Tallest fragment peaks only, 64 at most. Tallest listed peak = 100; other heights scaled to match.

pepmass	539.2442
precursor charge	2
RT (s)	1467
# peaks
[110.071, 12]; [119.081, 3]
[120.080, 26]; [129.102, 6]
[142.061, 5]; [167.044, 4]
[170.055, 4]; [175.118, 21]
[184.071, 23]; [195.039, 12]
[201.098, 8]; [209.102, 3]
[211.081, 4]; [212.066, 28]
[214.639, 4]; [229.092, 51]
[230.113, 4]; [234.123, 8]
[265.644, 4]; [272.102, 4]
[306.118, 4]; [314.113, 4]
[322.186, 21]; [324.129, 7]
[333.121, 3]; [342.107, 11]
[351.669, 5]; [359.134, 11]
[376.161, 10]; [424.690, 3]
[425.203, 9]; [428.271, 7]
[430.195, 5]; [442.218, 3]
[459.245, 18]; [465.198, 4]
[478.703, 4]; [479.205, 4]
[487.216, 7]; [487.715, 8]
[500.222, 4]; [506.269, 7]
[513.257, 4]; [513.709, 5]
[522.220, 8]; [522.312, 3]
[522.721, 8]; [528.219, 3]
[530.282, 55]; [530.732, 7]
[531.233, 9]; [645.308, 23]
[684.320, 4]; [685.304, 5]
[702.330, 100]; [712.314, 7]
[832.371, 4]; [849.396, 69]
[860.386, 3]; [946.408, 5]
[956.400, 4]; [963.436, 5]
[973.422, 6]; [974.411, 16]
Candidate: NNFGDAHFR, probability 99%
PTMs: none
Theoretical neutral mass: 1076.4788 Da
Precursor mass error: -4.6 ppm
Bonds covered: 8 of 8
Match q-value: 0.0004
Protein match: Porin (Fjoh_1779, A5FJ03)
Residues: 173-181
Organism: Flavobacterium johnsoniae
Measured neutral mass: 1076.474 Da
Fragment annotation: 110.071: Imm-H, 120.080: Imm-F, 175.118: y1, 201.098: a2, 209.102: internal-AH, 211.081: b2-H2O, 212.066: b2-NH3, 229.092: b2, 265.644: y4++, 322.186: y2, 324.129: internal-DAH, 351.669: y6++, 359.134: b3-NH3, 376.161: b3, 425.203: y7++, 442.218: y3-NH3, 459.245: y3, 513.257: y4-NH3, 530.282: y4, 530.732: p-NH3++, 645.308: y5, 684.320: y6-H2O, 685.304: y6-NH3, 702.330: y6, 832.371: y7-NH3, 849.396: y7, 946.408: y8-NH3, 963.436: y8

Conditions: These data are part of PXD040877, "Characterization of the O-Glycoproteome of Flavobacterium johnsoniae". The sample analysed here came from Flavobacterium johnsoniae UW101. Experimental condition: strain: UW101; extract: SDS-PAGE gel bands, trypsin digest. For digestion, trypsin was used. These spectra were measured on Orbitrap Fusion Lumos.